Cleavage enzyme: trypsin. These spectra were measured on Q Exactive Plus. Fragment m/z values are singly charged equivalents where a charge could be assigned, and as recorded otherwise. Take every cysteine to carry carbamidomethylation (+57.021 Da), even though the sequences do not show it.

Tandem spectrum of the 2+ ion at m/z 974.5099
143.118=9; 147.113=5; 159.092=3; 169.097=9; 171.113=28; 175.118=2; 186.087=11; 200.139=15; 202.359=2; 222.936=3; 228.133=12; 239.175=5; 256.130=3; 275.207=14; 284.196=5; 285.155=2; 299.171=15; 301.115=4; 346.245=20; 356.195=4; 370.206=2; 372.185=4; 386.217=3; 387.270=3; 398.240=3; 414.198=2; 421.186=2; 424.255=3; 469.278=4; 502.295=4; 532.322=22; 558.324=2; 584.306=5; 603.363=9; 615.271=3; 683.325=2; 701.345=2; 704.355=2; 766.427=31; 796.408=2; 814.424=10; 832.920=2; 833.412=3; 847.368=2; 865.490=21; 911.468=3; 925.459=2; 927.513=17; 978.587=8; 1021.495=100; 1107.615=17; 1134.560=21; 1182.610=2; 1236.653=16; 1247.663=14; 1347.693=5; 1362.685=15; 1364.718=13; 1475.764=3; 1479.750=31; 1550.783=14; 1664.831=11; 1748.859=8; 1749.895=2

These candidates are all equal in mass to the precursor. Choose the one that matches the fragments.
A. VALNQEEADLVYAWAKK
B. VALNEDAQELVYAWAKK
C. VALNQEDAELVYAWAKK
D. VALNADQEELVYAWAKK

Option: D; peptide: VALNADQEELVYAWAKK.

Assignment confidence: confident, 99%
Peaks accounted for:
* 1479.750 = y_12
* 766.427 = y_6
* 171.113 = b_2
* 532.322 = y_4
* 865.490 = y_7
* 346.245 = y_3
* 1107.615 = y_9
* 1236.653 = y_10
* 200.139 = internal AK
* 299.171 = internal ALN
* 275.207 = y_2
* 1550.783 = y_13
* 1364.718 = y_11
* 228.133 = internal LN
* 1664.831 = y_14
* 186.087 = internal NA
* 143.118 = a_2
* 603.363 = y_5
* 978.587 = y_8
* 1347.693 = y_11-NH3
* 147.113 = y_1
* 284.196 = b_3
* 584.306 = b_6
* 469.278 = b_5
* 301.115 = internal NAD
* 398.240 = b_4
* 386.217 = internal WAK
* 159.092 = imm. W
* 1182.610 = b_11
* 370.206 = internal ALNA
* 414.198 = internal LNAD
* 832.920 = y_14++
* 421.186 = internal YAW